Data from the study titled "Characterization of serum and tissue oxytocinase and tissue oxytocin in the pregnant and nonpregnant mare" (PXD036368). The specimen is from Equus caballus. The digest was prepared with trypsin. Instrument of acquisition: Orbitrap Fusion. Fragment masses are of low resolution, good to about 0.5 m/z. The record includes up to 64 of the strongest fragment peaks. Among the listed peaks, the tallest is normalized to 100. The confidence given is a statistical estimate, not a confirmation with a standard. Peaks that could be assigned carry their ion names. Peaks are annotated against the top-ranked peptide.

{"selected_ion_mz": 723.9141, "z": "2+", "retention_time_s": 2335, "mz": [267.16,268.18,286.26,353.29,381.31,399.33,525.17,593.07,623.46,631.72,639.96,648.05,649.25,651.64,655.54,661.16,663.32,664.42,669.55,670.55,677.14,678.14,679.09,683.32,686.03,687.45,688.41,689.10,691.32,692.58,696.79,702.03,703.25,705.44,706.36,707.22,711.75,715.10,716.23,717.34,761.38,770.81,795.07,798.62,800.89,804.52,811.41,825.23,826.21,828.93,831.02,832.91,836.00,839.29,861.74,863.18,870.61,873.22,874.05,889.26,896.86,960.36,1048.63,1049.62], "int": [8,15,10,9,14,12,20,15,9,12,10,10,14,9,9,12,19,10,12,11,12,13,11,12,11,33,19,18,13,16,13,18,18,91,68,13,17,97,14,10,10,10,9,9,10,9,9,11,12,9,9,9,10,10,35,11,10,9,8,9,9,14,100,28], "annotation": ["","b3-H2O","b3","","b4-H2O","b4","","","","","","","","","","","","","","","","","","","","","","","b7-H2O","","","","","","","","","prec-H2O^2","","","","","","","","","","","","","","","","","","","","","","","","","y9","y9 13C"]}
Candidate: LATLPNVYEVISK
Probability: 90%
Mods: none | Mass error: +0.5 ppm | Intensity explained: 26% | Protein's organism: Equus caballus | Neutral mass: 1445.814 Da